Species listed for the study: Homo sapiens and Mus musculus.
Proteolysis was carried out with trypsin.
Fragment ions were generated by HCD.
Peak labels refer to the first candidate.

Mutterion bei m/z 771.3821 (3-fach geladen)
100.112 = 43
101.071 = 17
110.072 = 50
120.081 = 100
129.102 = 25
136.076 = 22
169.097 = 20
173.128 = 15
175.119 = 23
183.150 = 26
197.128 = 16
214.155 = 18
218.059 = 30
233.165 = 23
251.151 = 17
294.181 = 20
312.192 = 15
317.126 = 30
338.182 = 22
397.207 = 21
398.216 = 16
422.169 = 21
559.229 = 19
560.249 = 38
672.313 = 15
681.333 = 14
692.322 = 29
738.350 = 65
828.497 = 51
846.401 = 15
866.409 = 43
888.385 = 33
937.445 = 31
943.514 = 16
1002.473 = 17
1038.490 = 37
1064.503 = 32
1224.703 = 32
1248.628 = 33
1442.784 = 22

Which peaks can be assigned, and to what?
175.119,y1 +R
338.182,y2 +Y
681.333,y5 +SQQ
738.350,y6 +G
866.409,y7 +Q
937.445,y8 +A
1038.490,y9 +T
1248.628,y11 +PL
251.151,b2 +LH
398.216,b3 +F
692.322,b5 +FM(ox)
846.401,b7 +PG
1064.503,b9 +FA
169.097,internal AP
294.181,internal PLT-H2O
312.192,internal PLT
101.071,Q immonium
110.072,H immonium
120.081,F immonium
136.076,Y immonium

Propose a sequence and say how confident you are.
{"LHFFM(ox)PGFAPLTAQGSQQYR": 0.99}

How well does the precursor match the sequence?
Theoretical m/z = 771.3809, thus error = +1.6 ppm.

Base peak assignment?
m/z 120.081 is labelled F immonium, which refers to the immonium ion of phenylalanine.

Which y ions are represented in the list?
y1, y2, y5, y6, y7, y8, y9 and y11.